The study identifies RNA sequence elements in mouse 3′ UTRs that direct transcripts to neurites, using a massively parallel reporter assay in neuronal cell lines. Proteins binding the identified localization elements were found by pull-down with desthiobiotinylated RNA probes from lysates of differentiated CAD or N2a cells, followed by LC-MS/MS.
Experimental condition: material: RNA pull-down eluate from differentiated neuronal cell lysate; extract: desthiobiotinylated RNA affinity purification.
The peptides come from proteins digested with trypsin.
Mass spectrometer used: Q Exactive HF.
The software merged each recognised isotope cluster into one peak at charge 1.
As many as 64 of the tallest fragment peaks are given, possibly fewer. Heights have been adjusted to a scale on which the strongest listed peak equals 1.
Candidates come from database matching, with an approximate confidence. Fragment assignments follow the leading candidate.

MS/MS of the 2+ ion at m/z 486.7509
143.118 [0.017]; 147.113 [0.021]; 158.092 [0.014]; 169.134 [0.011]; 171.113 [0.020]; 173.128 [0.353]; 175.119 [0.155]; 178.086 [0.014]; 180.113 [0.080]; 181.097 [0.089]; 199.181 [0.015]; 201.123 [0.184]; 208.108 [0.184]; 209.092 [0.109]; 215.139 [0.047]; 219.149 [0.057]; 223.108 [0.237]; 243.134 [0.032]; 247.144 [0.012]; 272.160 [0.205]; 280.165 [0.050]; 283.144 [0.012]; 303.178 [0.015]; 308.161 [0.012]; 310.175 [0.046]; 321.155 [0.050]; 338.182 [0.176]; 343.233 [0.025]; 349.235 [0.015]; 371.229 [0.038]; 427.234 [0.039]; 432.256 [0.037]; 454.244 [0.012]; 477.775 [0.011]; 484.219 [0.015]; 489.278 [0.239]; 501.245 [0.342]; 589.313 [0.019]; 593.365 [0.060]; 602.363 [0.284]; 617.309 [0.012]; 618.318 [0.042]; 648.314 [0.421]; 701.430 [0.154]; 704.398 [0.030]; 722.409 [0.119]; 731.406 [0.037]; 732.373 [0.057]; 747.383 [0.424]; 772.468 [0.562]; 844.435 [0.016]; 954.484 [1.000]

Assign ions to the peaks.
y1-NH3 158.092; y1 175.119; b2-H2O 208.108; b2-NH3 209.092; b3-NH3 308.161; y2-NH3 321.155; y2 338.182; b4-H2O 454.244; y3-NH3 484.219; y3 501.245; b5-H2O 617.309; y4 648.314; y5 747.383; y6 844.435

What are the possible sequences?
QPVFYYR
Certainty: confident, 99%
Next best: none close

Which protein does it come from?
DnaJ homolog subfamily C member 1 (Dnajc1, Q61712), residues 134 to 140.

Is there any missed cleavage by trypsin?
Missed cleavages: none.

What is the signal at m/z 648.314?
m/z 648.314 is identified as y4, representing the last 4 residues (FYYR), charge 1+.

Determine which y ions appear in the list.
y1, y2, y3, y4, y5 and y6.